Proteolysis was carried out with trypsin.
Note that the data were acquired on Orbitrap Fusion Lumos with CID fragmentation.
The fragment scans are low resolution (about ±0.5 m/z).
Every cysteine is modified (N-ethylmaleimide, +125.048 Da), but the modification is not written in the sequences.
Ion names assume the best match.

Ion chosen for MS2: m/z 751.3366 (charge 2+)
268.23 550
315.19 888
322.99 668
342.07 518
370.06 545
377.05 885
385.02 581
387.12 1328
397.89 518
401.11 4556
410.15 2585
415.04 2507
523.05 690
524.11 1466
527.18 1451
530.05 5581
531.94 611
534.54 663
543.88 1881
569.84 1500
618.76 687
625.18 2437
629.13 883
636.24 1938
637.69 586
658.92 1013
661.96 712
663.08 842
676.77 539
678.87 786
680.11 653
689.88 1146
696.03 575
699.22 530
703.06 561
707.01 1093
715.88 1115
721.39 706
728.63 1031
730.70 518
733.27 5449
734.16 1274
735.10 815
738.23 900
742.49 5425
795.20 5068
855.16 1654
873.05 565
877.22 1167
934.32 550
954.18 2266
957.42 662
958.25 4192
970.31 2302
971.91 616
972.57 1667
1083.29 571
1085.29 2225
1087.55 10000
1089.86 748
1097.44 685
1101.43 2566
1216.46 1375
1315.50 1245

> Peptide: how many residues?
11 residues.

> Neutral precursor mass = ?
A neutral mass of 1500.659 Da follows from (m/z − 1.00728) × 2.

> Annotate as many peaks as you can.
1087.55 y(9)+, 742.49 precursor-H2O++, 795.20 y(7)+, 958.25 y(8)+, 415.04 b(2)+, 625.18 y(5)+, 543.88 b(3)+, 524.11 y(4)+, 387.12 a(2)+, 1315.50 y(10)+, 877.22 b(6)+, 707.01 b(4)+, 738.23 y(6)+, 377.05 y(3)+, 1097.44 a(8)+

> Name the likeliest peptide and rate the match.
WCEYGLTFTEK
Confidence: 99%

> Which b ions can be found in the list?
b2, b3, b4 and b6.

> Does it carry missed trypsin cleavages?
No, none.